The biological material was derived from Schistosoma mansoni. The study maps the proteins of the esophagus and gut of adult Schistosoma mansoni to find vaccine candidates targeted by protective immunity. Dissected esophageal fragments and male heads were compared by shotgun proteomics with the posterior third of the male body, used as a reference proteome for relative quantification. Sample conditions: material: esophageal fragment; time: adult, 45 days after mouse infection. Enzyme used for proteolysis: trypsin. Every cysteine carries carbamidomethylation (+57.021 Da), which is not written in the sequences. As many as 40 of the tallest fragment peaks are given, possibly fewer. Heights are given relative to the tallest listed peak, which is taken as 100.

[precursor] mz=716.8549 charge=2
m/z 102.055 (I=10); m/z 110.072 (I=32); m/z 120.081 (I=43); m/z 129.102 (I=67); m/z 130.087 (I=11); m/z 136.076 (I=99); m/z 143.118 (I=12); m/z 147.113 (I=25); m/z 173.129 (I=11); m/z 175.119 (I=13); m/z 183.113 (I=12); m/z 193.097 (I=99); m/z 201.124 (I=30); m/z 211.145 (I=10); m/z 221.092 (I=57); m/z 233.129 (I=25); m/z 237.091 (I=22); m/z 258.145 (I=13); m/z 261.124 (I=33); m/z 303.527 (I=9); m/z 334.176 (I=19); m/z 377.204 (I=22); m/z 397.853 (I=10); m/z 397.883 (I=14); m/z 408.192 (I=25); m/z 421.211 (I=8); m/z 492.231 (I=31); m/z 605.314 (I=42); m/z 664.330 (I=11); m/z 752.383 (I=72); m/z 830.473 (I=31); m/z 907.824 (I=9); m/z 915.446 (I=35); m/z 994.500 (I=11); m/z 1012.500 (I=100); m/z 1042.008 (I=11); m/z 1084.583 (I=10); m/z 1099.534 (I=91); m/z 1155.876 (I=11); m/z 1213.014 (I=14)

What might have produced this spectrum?
1. GYISPYFLN(deam)TEK	confident, 99%

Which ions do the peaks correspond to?
102.055 -> Imm-E; 120.081 -> Imm-F; 129.102 -> y1-H2O; 130.087 -> y1-NH3; 136.076 -> Imm-Y; 147.113 -> y1; 173.129 -> int(IS-CO); 183.113 -> int(IS-H2O); 193.097 -> a2; 201.124 -> int(IS); 221.092 -> b2; 233.129 -> int(PY-CO); 258.145 -> y2-H2O; 261.124 -> int(PY); 334.176 -> b3; 377.204 -> y3; 408.192 -> int(PYF); 421.211 -> b4; 492.231 -> y4; 605.314 -> y5; 752.383 -> y6; 915.446 -> y7; 1012.500 -> y8; 1099.534 -> y9

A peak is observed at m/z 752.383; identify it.
That's y6 at m/z 752.383, in other words the last 6 residues (FLNTEK), charge 1+.

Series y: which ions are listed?
y1, y3, y4, y5, y6, y7, y8 and y9.

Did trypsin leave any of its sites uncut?
None present.

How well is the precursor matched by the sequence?
The calculated value is m/z 716.8534, and the resulting error is +2.1 ppm.